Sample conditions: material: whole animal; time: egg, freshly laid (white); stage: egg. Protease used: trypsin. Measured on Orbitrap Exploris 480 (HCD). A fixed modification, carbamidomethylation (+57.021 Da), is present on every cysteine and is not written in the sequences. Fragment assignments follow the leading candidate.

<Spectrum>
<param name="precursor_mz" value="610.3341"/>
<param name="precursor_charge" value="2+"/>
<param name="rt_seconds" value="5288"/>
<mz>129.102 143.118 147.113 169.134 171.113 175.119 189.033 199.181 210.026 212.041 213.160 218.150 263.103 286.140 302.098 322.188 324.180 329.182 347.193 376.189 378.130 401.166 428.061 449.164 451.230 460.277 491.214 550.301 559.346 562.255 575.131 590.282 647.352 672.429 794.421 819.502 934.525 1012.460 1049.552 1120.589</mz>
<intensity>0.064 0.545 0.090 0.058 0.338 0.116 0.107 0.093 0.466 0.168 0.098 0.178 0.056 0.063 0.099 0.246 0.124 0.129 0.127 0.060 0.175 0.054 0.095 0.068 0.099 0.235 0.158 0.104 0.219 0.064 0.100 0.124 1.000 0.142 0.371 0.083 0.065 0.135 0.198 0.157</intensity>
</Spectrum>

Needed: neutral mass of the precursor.
(m/z − 1.00728) × 2 = 1218.654 Da.

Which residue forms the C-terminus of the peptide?
K = lysine.

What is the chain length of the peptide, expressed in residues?
Number of residues: 11.

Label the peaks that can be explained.
147.113 -> y1 +K, 218.150 -> y2 +A, 347.193 -> y3 +E, 460.277 -> y4 +I, 559.346 -> y5 +V, 672.429 -> y6 +I, 819.502 -> y7 +F, 934.525 -> y8 +D, 1049.552 -> y9 +D, 1120.589 -> y10 +A, 171.113 -> b2 +VA, 286.140 -> b3 +D, 401.166 -> b4 +D, 129.102 -> y1-18, 329.182 -> y3-18, 143.118 -> a2, 302.098 -> int(ADD), 376.189 -> int(DFI), 378.130 -> int(DDF), 449.164 -> int(ADDF), 491.214 -> int(DDFI)

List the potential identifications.
VADDFIVIEAK
ID confidence: firm
Alternative assignments: nothing close